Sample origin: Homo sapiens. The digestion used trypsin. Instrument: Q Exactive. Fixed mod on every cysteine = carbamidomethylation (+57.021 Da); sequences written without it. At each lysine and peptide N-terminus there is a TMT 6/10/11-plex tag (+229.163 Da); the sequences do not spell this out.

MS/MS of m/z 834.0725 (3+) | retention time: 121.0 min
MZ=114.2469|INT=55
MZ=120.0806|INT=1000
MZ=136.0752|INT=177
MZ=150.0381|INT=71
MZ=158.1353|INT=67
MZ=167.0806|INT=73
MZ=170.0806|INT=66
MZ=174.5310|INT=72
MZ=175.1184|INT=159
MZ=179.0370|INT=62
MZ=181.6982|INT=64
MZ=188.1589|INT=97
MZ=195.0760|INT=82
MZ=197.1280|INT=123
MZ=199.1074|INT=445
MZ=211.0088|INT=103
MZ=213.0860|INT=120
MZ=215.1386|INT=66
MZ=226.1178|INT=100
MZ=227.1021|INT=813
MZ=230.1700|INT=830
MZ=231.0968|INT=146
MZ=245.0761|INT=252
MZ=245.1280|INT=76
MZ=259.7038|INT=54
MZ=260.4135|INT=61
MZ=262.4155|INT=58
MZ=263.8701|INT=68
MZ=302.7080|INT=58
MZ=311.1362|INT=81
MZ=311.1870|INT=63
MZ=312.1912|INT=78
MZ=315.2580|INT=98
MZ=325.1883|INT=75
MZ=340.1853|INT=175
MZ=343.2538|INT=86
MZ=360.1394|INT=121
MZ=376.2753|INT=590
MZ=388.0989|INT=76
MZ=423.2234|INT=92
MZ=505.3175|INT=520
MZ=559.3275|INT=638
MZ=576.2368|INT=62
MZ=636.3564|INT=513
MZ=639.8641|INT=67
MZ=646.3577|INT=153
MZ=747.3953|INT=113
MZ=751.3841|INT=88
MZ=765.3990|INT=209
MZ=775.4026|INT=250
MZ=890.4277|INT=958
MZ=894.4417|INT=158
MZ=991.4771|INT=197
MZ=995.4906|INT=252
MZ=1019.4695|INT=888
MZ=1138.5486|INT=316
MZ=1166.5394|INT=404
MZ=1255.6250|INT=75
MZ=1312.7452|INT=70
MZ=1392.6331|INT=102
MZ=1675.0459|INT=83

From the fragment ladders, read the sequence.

Precursor m/z 834.0725 at 3+ works out to 2499.196 Da neutral mass.

With water plus a proton (19.018) as the starting point, the y ladder from the C-terminus reads:
y1 376.2753: +357.2575 = K(+229.16)
y2 505.3175: +129.0422 = E
y3 636.3564: +131.0389 = M
y4 765.3990: +129.0426 = E
y5 894.4417: +129.0427 = E
y6 995.4906: +101.0489 = T
Last y -> MH+ (whole peptide): 1504.71 = an unresolved gap

Take a proton (1.007) as the start and read the b series from the N-terminus:
b1 343.2538: +342.2465 = L/I with the terminal +229.16
b3 559.3275: +216.0737 = possibly D + T, or E + S (order not shown)
b4 646.3577: +87.0302 = S
b5 775.4026: +129.0449 = E
b6 890.4277: +115.0251 = D
b7 1019.4695: +129.0418 = E
b8 1166.5394: +147.0699 = F
b10 1392.6331: +226.0937 = possibly E + P (order not shown)

The complement of y 995.4906 lies 113.09 from b 1392.6331: L/I

Combined: L[216.0737 Da]SEDEF[226.0937 Da]LTEEMEK. These steps give only the mass of each gap. I and L are not distinguished.

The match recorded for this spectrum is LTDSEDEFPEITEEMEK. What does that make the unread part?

216.0737: TD, 216.075 by calculation
226.0937: PE, 226.095 by calculation
Peptide mass: 2499.198 Da (calculated).

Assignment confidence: 99%
Fragment assignments: 376.2753 y1 | 505.3175 y2 | 636.3564 y3 | 765.3990 y4 | 894.4417 y5 | 995.4906 y6 | 343.2538 b1 | 559.3275 b3 | 646.3577 b4 | 775.4026 b5 | 890.4277 b6 | 1019.4695 b7 | 1166.5394 b8 | 1392.6331 b10 | 747.3953 y4-H2O | 315.2580 a1 | 991.4771 a7 | 1138.5486 a8 | 197.1280 internal IT-H2O | 199.1074 internal PE-CO | 213.0860 internal TE-H2O | 215.1386 internal IT | 227.1021 internal PE | 231.0968 internal TE | 245.0761 internal ED | 245.1280 internal FP | 340.1853 internal PEI | 360.1394 internal TEE | 120.0806 imm F | 230.1700 intact tag